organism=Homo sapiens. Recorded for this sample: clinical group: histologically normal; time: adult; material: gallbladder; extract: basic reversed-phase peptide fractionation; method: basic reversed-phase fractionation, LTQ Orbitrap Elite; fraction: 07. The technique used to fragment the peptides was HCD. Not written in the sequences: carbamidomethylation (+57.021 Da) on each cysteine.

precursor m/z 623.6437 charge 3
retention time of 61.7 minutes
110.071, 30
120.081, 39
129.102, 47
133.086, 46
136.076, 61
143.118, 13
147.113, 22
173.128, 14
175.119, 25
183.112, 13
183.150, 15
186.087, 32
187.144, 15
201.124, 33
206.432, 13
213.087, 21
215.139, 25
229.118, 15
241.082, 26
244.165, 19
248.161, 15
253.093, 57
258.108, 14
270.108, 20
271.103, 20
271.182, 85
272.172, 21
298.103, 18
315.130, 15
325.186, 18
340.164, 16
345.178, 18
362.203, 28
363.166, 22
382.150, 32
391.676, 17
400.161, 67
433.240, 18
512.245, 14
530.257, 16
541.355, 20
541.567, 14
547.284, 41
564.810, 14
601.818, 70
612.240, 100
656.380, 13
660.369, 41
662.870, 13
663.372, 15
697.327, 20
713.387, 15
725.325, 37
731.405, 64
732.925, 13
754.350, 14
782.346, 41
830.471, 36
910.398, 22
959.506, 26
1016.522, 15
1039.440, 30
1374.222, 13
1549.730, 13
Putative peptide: HDFPDLGQEVALNANTK
Confidence in the match: 0.99
Modified residues: none; Molecular formula: C81H125N23O28; Theoretical neutral mass: 1867.9064 Da; Precursor mass error: +1.5 ppm; Explained intensity: 60%; Bonds covered: 14 of 16; Taxon: Homo sapiens; Order not shown by the fragments: H1-D2, P4-D5
Assigned peaks: 110.071 -> imm. H, 120.081 -> imm. F, 129.102 -> y1-18, 147.113 -> y1, 186.087 -> int(GQ), 201.124 -> int(DL-28), 213.087 -> int(PD), 229.118 -> int(DL), 248.161 -> y2, 253.093 -> b2, 258.108 -> int(QE), 315.130 -> int(GQE), 345.178 -> y3-17, 362.203 -> y3, 363.166 -> b6^2, 382.150 -> b3-18, 391.676 -> b7^2, 400.161 -> b3, 433.240 -> y4, 530.257 -> y5-17, 547.284 -> y5, 612.240 -> b5, 660.369 -> y6, 697.327 -> a6, 713.387 -> y7-18, 725.325 -> b6, 731.405 -> y7, 754.350 -> a7, 782.346 -> b7, 830.471 -> y8, 910.398 -> b8, 959.506 -> y9, 1039.440 -> b9